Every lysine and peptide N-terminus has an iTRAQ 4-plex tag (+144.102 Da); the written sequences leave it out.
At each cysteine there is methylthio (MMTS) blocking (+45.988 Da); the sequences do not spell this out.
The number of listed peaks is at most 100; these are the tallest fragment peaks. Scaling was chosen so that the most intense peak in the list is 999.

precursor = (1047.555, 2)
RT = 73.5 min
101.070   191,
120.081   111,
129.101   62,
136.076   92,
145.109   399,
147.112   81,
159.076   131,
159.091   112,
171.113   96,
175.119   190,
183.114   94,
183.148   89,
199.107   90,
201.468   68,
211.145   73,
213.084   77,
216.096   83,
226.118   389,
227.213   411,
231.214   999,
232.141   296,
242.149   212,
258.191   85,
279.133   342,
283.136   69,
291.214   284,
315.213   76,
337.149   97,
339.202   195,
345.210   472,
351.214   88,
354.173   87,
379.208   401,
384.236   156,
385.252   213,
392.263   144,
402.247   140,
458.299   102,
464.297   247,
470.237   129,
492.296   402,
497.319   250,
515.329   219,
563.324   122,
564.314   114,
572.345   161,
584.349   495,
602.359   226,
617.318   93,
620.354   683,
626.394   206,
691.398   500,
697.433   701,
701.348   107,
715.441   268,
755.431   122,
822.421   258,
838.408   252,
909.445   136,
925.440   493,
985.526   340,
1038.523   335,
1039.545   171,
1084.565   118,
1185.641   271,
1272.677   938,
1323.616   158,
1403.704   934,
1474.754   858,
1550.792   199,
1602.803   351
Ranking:
- SFLQAMSTVTEEAAVPLR, 0.99
Modifications: only the fixed ones | Formula: C89[13C]3H152N23[15N]O29S | Calculated mass: 2093.0949 Da | Intensity explained: 48% | Backbone bonds with an ion: 12 of 17 | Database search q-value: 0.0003 | Precursor neutral mass: 2093.095 Da | Order not shown by the fragments: T8-V9, T10-E11, A13-V15, P16-L17
Fragment ions: 101.070 imm Q, 120.081 imm F, 145.109 cleaved tag, 171.113 internal-AV, 175.119 y1, 183.148 internal-PL-CO, 211.145 internal-PL, 232.141 b1, 242.149 internal-LQ, 339.202 internal-AAVP, 351.214 a2, 379.208 b2, 385.252 y3, 464.297 a3, 492.296 b3, 620.354 b4, 626.394 y6, 691.398 b5, 755.431 y7, 822.421 b6, 909.445 b7, 985.526 y9, 1185.641 y11, 1272.677 y12, 1403.704 y13, 1474.754 y14, 1602.803 y15

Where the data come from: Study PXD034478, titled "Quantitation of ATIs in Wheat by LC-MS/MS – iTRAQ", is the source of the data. Organisms in this study: Triticum aestivum and Triticum turgidum subsp. durum. The sample: material: wholemeal flour (grain); extract: total extractable protein (50% 1-propanol, Tris-HCl, DTT), tryptic peptides; itraq mix: control cultivar (114, 116) and ATI-silenced line (115, 117). Digestion enzyme: trypsin. These spectra were measured on Q Exactive HF.